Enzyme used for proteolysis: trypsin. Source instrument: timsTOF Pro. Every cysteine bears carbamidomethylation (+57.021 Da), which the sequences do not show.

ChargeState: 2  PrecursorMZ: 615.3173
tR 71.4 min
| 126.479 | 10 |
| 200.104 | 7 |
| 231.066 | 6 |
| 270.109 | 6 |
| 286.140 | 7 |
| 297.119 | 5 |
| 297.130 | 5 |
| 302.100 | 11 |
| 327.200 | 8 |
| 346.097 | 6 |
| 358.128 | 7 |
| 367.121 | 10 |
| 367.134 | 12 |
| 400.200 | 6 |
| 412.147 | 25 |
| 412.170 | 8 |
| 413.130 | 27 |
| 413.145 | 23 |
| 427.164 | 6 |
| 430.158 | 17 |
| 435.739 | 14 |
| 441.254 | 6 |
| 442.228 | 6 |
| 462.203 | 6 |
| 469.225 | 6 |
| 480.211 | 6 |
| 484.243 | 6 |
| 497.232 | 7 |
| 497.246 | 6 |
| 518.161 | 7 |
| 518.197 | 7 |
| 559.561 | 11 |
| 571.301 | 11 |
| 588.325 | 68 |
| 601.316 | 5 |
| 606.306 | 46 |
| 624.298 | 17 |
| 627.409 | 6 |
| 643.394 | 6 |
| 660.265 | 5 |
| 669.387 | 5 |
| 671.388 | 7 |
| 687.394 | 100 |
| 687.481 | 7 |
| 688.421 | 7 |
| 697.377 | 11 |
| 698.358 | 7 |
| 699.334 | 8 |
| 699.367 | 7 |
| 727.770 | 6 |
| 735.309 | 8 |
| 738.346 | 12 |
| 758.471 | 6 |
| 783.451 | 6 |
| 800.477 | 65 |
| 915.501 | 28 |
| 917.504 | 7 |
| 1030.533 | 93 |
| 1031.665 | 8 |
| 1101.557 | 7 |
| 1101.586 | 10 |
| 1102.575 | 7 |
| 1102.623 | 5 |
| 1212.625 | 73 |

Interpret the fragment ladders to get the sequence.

The precursor, m/z 615.3173 with charge state 2+, has neutral mass 1228.620 Da.

y ions, from the C-terminus, starting at water plus a proton (19.018):
y(n) 588.325: +569.307 = an open gap
y(n) 687.394: +99.069 = V
y(n) 800.477: +113.083 = L/I
y(n) 915.501: +115.024 = D
y(n) 1030.533: +115.032 = D
y(n) 1101.557: +71.024 = A
Difference between MH+ and the last y ion: 128.07 = Q

The b series goes from the N-terminus, and its starting value is a proton (1.007):
b2 200.104: +199.097 = a gap that could be A + Q
b4 430.158: +230.054 = perhaps D + D

Result: QADDLV{569.307}, incomplete where a mass is shown. L is written for L/I.

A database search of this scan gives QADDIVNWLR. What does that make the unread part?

NWLR accounts for the 569.307 gap (calc. 569.307).
Its calculated mass is 1228.620 Da, and the precursor gives 1228.620.

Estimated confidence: 0.99
Fragment matches:
- y4, 588.325
- y5, 687.394
- y6, 800.477
- y7, 915.501
- y8, 1030.533
- y9, 1101.557
- b2, 200.104
- b4, 430.158
- y4-NH3, 571.301
- y6-NH3, 783.451
- b3-H2O, 297.119
- b4-H2O, 412.147
- b4-NH3, 413.130
- b6-H2O, 624.298
- b7-H2O, 738.346
- precursor-H2O++, 606.306
- internal-ADD, 302.100
- internal-IVN, 327.200
- internal-VNW, 400.200
- internal-DIVN, 442.228